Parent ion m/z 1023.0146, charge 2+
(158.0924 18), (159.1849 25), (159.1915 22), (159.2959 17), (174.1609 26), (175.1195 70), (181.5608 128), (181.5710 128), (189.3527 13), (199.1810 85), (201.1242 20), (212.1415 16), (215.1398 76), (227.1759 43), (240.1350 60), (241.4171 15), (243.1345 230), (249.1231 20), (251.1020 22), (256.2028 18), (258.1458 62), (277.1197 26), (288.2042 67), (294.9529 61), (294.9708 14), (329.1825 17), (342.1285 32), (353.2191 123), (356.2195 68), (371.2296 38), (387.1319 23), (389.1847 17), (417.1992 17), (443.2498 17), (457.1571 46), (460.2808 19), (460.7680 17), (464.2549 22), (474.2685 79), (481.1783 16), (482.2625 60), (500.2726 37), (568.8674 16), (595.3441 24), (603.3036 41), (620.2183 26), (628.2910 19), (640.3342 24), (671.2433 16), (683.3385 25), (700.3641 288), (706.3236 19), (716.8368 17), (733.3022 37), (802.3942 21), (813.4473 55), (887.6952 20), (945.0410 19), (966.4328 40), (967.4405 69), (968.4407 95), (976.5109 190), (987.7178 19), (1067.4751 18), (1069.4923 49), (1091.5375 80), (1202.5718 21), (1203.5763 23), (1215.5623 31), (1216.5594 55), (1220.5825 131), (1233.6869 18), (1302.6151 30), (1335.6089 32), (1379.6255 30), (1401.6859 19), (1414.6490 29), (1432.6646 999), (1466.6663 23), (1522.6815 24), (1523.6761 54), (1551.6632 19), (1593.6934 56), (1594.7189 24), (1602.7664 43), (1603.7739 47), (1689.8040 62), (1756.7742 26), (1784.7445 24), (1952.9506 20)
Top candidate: IELSK(+42.01)PDEDYLPEGELR
Confidence in the match: very high
Mods: acetylation on K5 | Formula: C90H141N21O33 | Calculated mass: 2044.0001 Da | Precursor error: +7.1 ppm | Bonds covered: 13 of 16 | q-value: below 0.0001 | Protein match: Chromatin structure-remodeling complex subunit RSC1 (RSC1, P53236) | Residues: 341-357 | Residues whose order the peaks leave open: I1-E2, P12-E13, G14-E15
Peaks accounted for:
  1432.66 y12
  700.36 y6
  243.13 b2
  976.51 y8
  1220.58 y10
  353.22 int(LSK(+42.01)-H2O)
  1091.54 y9
  474.27 y4
  215.14 a2
  175.12 y1
  356.22 b3
  288.20 y2
  258.15 int(SK(+42.01))
  1689.80 y14
  240.14 int(SK(+42.01)-H2O)
  813.45 y7
  1603.77 y13 M+1
  457.16 int(PDED)
  1602.77 y13
  371.23 int(LSK(+42.01))
  500.27 int(ELSK(+42.01))
  733.30 int(PDEDYL)
  1335.61 y11
  342.13 int(PDE)
  1414.65 y12-H2O
  620.22 int(PDEDY)
  683.34 y6-NH3
  595.34 b5-H2O
  1203.58 y10-H2O M+1
  1202.57 y10-H2O
  201.12 int(LS)
  158.09 y1-NH3
  716.84 y12++
  443.25 b4

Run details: The analysed material came from Saccharomyces cerevisiae. Enzymatic digestion was performed using trypsin. Recorded with HCD fragmentation (instrument: Orbitrap Eclipse).